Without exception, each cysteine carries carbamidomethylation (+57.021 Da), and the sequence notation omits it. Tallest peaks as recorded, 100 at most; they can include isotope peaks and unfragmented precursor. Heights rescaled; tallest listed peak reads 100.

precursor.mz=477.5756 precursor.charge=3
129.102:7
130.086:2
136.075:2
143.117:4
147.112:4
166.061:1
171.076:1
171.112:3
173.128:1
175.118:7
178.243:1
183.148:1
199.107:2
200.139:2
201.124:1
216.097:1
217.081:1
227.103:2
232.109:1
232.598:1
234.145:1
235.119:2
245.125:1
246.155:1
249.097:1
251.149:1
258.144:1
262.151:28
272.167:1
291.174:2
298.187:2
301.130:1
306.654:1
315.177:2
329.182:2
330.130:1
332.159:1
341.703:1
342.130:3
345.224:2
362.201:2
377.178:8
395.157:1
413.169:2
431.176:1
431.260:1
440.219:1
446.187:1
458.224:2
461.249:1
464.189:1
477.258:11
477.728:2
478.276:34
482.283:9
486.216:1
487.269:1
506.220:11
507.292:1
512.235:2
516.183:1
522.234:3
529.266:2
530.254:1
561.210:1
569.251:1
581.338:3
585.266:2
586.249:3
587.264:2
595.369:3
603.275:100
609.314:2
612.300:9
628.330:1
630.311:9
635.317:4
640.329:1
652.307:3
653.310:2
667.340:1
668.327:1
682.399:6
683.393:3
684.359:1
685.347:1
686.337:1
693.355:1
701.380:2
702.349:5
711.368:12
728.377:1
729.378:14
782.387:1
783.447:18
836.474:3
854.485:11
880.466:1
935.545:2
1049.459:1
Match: KVCVM[Oxidation]TDPHLSK, 90%
Elemental formula: C60H103N17O19S2
Error: -0.5 ppm
Matched intensity: 5%
Bonds covered: 4 of 11
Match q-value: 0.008
Source protein: Alcohol dehydrogenase iron-type/glycerol dehydrogenase GldA domain-containing protein (g.42362, A0A1B6EQ95)
Observed mass: 1429.705 Da
Residues the ladder does not order: K1-V4, M5-D7, P8-L10
Fragment annotation: 147.112 y1 | 234.145 y2 | 581.338 y5 | 291.174 y5(2+) | 487.269 b4 | 129.102 y1-H2O | 130.086 y1-NH3

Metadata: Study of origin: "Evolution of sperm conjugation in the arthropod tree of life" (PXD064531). Recorded for this sample: organism: Cuerna striata; material: spermatostyles (pooled from several males); extract: SDS-PAGE gel slice, in-gel tryptic digest; fraction: gel slice 3. Enzymatic digestion was performed using trypsin. The instrument in this experiment was Orbitrap Fusion Lumos.